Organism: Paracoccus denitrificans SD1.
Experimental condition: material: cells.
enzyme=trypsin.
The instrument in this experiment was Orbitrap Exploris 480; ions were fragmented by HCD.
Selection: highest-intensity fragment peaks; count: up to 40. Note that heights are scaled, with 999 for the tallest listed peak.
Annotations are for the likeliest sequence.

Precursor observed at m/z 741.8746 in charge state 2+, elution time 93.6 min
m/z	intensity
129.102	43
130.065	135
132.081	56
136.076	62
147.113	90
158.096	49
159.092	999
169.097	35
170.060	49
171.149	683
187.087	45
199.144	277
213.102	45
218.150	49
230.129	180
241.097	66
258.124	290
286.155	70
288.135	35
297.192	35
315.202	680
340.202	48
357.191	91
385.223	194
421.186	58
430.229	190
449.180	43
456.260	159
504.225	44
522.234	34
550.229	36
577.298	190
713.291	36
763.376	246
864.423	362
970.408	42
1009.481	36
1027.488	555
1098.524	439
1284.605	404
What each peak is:
| m/z | ion |
|---|---|
| 147.113 | y1 |
| 218.150 | y2 |
| 315.202 | y3 |
| 430.229 | y4 |
| 577.298 | y5 |
| 763.376 | y6 |
| 864.423 | y7 |
| 1027.488 | y8 |
| 1098.524 | y9 |
| 1284.605 | y10 |
| 199.144 | b2 |
| 385.223 | b3 |
| 456.260 | b4 |
| 129.102 | y1-H2O |
| 297.192 | y3-H2O |
| 1009.481 | y8-H2O |
| 171.149 | a2 |
| 169.097 | internal PA |
| 230.129 | internal WA-CO |
| 258.124 | internal WA |
| 286.155 | internal VW |
| 288.135 | internal TW |
| 357.191 | internal VWA |
| 421.186 | internal WAY |
| 449.180 | internal WFD |
| 522.234 | internal WAYT |
| 550.229 | internal TWFD |
| 136.076 | Imm-Y |
| 159.092 | Imm-W |
Proposed peptides:
1. VVWAYTWFDPAK	99%
PTMs: none | Formula: C75H99N15O17 | Calculated monoisotopic mass: 1481.7343 Da | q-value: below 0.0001 | Source protein: Nucleoside-binding protein (Pden_1766, A1B2W9) | Residues: 186-197 | Order taken from the database: none